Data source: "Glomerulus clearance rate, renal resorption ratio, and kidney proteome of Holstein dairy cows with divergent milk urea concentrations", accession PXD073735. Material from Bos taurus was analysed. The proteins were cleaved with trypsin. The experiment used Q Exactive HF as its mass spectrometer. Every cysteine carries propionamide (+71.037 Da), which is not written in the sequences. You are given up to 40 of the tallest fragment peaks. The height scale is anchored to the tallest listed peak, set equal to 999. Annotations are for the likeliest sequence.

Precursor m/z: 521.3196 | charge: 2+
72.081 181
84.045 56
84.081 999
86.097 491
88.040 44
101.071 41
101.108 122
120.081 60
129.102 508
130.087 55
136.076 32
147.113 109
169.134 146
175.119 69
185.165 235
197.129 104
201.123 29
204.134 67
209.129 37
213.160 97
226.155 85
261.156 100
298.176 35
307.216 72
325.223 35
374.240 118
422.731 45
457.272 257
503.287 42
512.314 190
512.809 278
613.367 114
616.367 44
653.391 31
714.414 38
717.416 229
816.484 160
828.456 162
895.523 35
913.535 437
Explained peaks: 147.113 -> y1, 204.134 -> y2, 261.156 -> y3, 374.240 -> y4, 503.287 -> y5, 616.367 -> y6, 717.416 -> y7, 816.484 -> y8, 913.535 -> y9, 457.272 -> y9^2, 226.155 -> b2, 325.223 -> b3, 895.523 -> b9, 129.102 -> y1-H2O, 130.087 -> y1-NH3, 209.129 -> b2-NH3, 307.216 -> b3-H2O, 101.108 -> a1, 512.314 -> parent-H2O^2, 512.809 -> parent-NH3^2, 169.134 -> int PV-CO, 197.129 -> int PV, 201.123 -> int VT, 298.176 -> int PVT, 653.391 -> int PVTLEL, 72.081 -> imm. V, 84.045 -> imm. E-H2O, 84.081 -> imm. K-NH3, 86.097 -> imm. L/I
Top hit: KPVTLELGGK, secure
Mods: none
Molecular formula: C47H84N12O14
Precursor error: +1.6 ppm
Matched intensity: 84%
Cleavages seen: 9 of 9
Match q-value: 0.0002
Source protein: 4-trimethylaminobutyraldehyde dehydrogenase (ALDH9A1, Q2KJH9)
Residues: 249-258
Species: Bos taurus
Observed mass: 1040.625 Da
Order not fixed by the main ion series: none